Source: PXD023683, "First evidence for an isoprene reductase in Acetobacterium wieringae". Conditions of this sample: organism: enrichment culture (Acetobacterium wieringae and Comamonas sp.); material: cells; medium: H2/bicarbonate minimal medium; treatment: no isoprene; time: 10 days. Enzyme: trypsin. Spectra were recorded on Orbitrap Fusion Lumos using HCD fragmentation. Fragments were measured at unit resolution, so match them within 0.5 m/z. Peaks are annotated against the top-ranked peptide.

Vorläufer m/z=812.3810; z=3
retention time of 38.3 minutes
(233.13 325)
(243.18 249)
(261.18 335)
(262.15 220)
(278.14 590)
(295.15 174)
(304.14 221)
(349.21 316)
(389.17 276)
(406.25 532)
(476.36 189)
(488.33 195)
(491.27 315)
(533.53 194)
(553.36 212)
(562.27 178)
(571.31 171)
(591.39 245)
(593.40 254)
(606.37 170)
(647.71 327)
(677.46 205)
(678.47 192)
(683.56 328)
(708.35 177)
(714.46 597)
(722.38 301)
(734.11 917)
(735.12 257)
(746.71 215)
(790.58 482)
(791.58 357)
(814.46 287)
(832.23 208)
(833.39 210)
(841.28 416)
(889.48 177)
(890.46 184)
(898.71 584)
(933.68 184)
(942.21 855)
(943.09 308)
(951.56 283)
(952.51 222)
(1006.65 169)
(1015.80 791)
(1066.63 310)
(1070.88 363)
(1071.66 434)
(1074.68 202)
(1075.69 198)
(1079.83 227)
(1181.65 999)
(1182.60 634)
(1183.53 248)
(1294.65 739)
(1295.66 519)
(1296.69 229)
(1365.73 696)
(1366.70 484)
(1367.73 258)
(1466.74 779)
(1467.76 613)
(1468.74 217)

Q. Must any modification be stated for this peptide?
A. No, there is none to report.

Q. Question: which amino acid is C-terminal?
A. K = lysine.

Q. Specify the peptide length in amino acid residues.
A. The peptide is 21 residues long.

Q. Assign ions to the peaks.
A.
261.18 → b_2-NH3
262.15 → y_2
278.14 → b_2
349.21 → y_3
389.17 → b_3-NH3
406.25 → b_3
476.36 → y_8++
553.36 → b_4
562.27 → b_10-H2O++
571.31 → b_10++
591.39 → y_10++
593.40 → y_5
647.71 → y_11++
677.46 → y_18+++
683.56 → y_12++
722.38 → y_6
734.11 → y_13++
790.58 → y_14++
833.39 → y_7-NH3
841.28 → y_15++
889.48 → y_16-H2O++
898.71 → y_16++
942.21 → y_17++
951.56 → y_8
1006.65 → y_18-H2O++
1015.80 → y_18++
1066.63 → y_9
1079.83 → y_19++
1181.65 → y_10
1182.60 → y_10 isotope
1294.65 → y_11
1295.66 → y_11 isotope
1365.73 → y_12
1366.70 → y_12 isotope
1466.74 → y_13
1467.76 → y_13 isotope

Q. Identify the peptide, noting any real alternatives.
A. YNQFSDTLTAIDDTKEMLSDK
Est. probability: 99%
Competing matches: none in contention